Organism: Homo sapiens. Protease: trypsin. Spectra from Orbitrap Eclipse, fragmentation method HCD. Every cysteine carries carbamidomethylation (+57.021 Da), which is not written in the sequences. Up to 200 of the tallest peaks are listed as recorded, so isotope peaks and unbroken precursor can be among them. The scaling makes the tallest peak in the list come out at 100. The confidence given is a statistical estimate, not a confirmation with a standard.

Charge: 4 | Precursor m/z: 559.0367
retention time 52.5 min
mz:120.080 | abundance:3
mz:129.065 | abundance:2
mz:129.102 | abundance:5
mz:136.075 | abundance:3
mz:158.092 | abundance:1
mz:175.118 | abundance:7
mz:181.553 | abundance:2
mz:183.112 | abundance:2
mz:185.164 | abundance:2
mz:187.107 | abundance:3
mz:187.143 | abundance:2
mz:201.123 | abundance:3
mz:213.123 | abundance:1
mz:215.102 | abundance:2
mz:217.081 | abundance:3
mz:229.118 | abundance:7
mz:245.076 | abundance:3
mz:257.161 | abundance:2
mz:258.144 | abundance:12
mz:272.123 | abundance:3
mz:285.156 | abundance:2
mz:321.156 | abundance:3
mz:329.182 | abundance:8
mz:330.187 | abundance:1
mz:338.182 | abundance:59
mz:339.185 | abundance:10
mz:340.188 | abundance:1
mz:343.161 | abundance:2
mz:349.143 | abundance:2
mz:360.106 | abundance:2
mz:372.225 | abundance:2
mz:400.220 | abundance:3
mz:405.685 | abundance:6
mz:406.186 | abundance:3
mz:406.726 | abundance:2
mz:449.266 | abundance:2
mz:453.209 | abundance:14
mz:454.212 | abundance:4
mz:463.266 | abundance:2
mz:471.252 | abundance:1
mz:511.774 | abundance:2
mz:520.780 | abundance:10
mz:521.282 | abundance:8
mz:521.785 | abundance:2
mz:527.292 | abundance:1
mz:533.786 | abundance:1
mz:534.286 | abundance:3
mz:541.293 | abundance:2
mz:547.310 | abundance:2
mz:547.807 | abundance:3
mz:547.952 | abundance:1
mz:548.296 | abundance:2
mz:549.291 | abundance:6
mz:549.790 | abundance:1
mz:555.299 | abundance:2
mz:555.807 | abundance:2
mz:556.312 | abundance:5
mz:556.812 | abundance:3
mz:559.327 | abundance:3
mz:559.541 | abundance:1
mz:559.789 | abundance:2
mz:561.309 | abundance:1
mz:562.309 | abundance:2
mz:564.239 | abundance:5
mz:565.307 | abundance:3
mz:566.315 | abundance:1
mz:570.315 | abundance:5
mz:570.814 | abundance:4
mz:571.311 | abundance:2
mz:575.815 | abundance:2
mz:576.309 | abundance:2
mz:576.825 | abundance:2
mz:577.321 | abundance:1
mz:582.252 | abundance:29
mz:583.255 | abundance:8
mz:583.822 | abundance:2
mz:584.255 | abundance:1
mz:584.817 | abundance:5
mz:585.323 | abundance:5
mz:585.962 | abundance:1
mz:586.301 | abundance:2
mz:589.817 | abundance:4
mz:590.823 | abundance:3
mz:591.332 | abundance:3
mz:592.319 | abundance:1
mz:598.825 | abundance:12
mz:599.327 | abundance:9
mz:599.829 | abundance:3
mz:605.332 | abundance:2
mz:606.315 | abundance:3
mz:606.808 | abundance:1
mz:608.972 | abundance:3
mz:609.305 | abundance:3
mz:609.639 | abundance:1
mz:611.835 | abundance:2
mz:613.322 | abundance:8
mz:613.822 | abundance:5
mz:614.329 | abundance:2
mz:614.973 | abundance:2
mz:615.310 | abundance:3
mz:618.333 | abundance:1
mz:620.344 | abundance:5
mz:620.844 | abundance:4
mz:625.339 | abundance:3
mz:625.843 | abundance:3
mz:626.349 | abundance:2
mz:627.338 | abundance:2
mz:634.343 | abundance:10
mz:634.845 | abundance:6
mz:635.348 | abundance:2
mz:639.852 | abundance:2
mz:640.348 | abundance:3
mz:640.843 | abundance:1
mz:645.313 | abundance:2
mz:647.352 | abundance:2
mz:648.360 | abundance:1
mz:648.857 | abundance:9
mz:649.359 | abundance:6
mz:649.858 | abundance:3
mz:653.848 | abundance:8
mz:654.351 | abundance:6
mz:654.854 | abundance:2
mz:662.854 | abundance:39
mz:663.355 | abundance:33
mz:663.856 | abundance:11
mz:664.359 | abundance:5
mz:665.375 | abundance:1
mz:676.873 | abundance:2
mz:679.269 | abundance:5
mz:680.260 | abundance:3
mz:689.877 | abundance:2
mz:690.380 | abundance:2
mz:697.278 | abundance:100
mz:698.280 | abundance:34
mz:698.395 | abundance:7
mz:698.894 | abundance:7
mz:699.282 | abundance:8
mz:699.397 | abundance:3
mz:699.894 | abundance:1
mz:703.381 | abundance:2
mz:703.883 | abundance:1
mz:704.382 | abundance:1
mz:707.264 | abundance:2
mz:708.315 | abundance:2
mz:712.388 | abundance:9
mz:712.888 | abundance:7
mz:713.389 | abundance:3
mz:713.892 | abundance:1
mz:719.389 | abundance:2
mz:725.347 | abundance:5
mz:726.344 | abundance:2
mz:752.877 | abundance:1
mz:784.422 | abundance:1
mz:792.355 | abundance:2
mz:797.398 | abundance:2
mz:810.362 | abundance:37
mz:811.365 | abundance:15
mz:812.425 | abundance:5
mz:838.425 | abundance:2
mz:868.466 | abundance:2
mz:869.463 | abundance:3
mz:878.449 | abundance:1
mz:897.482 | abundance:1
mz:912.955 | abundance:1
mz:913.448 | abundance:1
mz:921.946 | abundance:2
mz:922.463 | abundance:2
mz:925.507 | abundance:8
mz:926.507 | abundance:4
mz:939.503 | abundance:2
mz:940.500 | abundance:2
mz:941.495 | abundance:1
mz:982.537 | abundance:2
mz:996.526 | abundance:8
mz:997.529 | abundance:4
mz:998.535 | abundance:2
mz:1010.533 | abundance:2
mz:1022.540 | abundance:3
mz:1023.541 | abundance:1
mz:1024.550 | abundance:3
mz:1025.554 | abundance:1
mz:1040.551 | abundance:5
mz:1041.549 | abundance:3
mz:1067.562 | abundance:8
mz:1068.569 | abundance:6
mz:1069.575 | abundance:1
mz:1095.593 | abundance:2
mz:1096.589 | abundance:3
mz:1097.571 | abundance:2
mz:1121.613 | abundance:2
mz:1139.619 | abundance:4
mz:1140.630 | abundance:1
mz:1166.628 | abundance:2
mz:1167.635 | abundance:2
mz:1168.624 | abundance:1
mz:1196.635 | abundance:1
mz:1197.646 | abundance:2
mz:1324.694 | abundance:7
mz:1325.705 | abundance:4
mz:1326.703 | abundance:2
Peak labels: imm(F) at 120.080; int GA at 129.065; imm(Y) at 136.075; y1-17 at 158.092; y1 at 175.118; int DV-28 at 187.107; int ID-28 at 201.123; int DV at 215.102; int DE-28 at 217.081; int ID at 229.118; int DE at 245.076; b3 at 258.144; int DVG at 272.123; int VGAG at 285.156; y2-17 at 321.156; b4 at 329.182; b4 13C at 330.187; y2 at 338.182; y2 13C at 339.185; y2 13C2 at 340.188; int DVGA at 343.161; y5(2+) at 349.143; int DED at 360.106; a5 at 372.225; b5 at 400.220; y6(2+) at 405.685; y6(2+) 13C at 406.186; b8(2+) at 406.726; y3 at 453.209; y3 13C at 454.212; b9(2+) at 463.266; b10-18(2+) at 511.774; b10(2+) at 520.780; b10(2+) 13C at 521.282; b10(2+) 13C2 at 521.785; b11-18(2+) at 561.309; y4-18 at 564.239; b11(2+) at 570.315; b11(2+) 13C at 570.814; b11(2+) 13C2 at 571.311; y4 at 582.252; y4 13C at 583.255; y4 13C2 at 584.255; b12-18(2+) at 589.817; b12(2+) at 598.825; b12(2+) 13C at 599.327; b12(2+) 13C2 at 599.829; b13-18(2+) at 625.339; b13-18(2+) 13C at 625.843; b13-18(2+) 13C2 at 626.349; b13(2+) at 634.343; b13(2+) 13C at 634.845; b13(2+) 13C2 at 635.348; b14-18(2+) at 653.848; b14-18(2+) 13C at 654.351; b14-18(2+) 13C2 at 654.854; b14(2+) at 662.854; b14(2+) 13C at 663.355; b14(2+) 13C2 at 663.856; b14(2+) 13C3 at 664.359; b7 at 665.375; y5-18 at 679.269; y5 at 697.278; y5 13C at 698.280; y5 13C2 at 699.282; b15-18(2+) at 703.381; b15-18(2+) 13C at 703.883; b15-18(2+) 13C2 at 704.382; b15(2+) at 712.388; b15(2+) 13C at 712.888; b15(2+) 13C2 at 713.389; b15(2+) 13C3 at 713.892; y6-18 at 792.355; y6 at 810.362; y6 13C at 811.365; b10-18 at 1022.540; b10-18 13C at 1023.541; b10 at 1040.551; b10 13C at 1041.549; b11-18 at 1121.613; b11 at 1139.619; b11 13C at 1140.630; b12 at 1196.635; b12 13C at 1197.646; b14 at 1324.694; b14 13C at 1325.705; b14 13C2 at 1326.703
Matches: {"SGLAAKHFIDVGAGVIDEDYR": "very strong, 99%"}
Chemical formula: C99H153N27O32
Theoretical neutral mass: 2232.1175 Da
Bonds covered: 17 of 20
From protein: Deoxyuridine 5'-triphosphate nucleotidohydrolase, mitochondrial (DUT, P33316)
Location: 174-194
Precursor neutral mass: 2232.118 Da